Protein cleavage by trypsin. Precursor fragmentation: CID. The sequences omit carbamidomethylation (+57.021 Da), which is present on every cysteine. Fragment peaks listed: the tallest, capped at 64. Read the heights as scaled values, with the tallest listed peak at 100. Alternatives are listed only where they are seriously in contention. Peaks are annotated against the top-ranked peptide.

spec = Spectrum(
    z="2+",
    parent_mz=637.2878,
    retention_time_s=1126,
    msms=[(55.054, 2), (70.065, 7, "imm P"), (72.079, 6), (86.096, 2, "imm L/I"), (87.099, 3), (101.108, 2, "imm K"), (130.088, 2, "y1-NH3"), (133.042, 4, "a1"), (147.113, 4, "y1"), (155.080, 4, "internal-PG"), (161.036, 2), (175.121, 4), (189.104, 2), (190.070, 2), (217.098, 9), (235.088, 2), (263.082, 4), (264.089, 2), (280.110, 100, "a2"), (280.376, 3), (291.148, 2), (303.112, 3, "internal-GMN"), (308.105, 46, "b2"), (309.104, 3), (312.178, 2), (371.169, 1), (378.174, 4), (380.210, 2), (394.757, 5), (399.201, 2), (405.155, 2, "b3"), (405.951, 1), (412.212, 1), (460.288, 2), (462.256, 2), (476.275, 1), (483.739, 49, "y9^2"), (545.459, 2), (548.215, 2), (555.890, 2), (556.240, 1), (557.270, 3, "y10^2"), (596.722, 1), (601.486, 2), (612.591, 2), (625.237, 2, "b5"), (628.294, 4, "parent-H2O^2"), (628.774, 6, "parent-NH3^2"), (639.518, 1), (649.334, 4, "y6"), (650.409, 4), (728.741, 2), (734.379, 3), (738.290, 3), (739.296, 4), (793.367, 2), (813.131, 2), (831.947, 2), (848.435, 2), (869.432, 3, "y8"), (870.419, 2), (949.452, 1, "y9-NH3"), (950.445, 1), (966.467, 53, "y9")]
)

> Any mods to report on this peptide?
No modifications to list.

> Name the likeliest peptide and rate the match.
  CFPGYGMNSLK | good